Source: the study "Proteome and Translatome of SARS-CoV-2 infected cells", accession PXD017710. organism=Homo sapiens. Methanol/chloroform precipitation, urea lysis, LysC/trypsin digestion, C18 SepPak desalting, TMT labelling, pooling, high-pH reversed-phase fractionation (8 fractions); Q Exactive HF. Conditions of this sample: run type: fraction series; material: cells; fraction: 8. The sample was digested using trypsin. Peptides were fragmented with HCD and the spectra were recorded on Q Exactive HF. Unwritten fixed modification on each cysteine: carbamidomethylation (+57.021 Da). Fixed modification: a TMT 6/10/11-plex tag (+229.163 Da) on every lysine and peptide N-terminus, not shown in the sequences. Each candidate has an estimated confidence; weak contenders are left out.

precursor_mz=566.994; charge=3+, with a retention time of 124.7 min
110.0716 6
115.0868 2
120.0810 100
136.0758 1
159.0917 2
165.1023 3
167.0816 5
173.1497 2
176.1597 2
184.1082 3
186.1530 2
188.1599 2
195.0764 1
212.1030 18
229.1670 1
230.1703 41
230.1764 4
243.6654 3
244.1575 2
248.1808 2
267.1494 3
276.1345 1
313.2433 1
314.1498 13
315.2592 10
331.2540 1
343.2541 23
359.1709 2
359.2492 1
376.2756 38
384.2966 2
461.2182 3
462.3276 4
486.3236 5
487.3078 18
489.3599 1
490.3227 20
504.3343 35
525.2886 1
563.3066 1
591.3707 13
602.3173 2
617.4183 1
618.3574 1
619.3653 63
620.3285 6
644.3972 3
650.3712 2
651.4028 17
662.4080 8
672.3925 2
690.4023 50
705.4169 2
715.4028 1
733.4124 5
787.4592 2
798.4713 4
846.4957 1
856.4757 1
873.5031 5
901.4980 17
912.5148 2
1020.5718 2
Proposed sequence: LFEAPNFFQK
Posterior probability: 99%
PTMs: only the fixed ones
Elemental formula: C77[13C]8H125N15[15N]2O19
Cleavages seen: 9 of 9
From protein: Poly(A) polymerase alpha (PAPOLA, P51003)
Taxon: Homo sapiens
Observed mass: 1697.960 Da
Order not fixed by the main ion series: none
Annotated peaks:
- imm. F, 120.0810
- int. PN-CO, 184.1082
- int. PN, 212.1030
- whole tag, 230.1703
- y2-NH3^2, 244.1575
- int. FQ, 276.1345
- a1, 315.2592
- b1, 343.2541
- int. PNF, 359.1709
- y1-NH3, 359.2492
- y1, 376.2756
- a2, 462.3276
- y2-H2O, 486.3236
- y2-NH3, 487.3078
- b2, 490.3227
- y2, 504.3343
- a3, 591.3707
- b3, 619.3653
- y3, 651.4028
- a4, 662.4080
- b4-H2O, 672.3925
- b4, 690.4023
- b5, 787.4592
- y4, 798.4713
- a6, 873.5031
- b6, 901.4980
- y5, 912.5148